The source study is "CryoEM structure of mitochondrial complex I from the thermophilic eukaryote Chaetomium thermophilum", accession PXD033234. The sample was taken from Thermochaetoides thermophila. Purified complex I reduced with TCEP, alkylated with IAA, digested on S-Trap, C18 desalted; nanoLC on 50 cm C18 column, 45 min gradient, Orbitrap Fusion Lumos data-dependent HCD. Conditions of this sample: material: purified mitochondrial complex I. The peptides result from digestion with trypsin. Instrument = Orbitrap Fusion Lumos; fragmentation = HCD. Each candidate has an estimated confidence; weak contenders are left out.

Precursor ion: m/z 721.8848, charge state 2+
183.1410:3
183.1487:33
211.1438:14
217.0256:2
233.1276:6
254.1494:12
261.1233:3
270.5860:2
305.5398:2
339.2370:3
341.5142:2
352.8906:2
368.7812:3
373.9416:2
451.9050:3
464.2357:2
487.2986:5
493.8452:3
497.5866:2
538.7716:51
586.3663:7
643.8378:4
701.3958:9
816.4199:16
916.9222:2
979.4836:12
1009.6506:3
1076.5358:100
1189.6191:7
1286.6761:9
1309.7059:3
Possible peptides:
  GVPLPYDDVAQLR, probability 99%
Molecular formula: C65H103N17O20; Mass error: -1.0 ppm; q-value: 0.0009; Protein: NADH-ubiquinone oxidoreductase 78 kDa subunit, mitochondrial (CTHT_0005960, G0RYA1); Protein's organism: Chaetomium thermophilum; Precursor neutral mass: 1441.755 Da; Cleavage: one end was not made by the enzyme; Order not fixed by the main ion series: G1-V2, A10-R13
Assigned peaks:
183.1487  int(PL-CO)
211.1438  int(PL)
233.1276  int(PY-CO)
254.1494  b3
261.1233  int(PY)
487.2986  y4
538.7716  y9²⁺
586.3663  y5
643.8378  y11²⁺
701.3958  y6
816.4199  y7
979.4836  y8
1076.5358  y9
1189.6191  y10
1286.6761  y11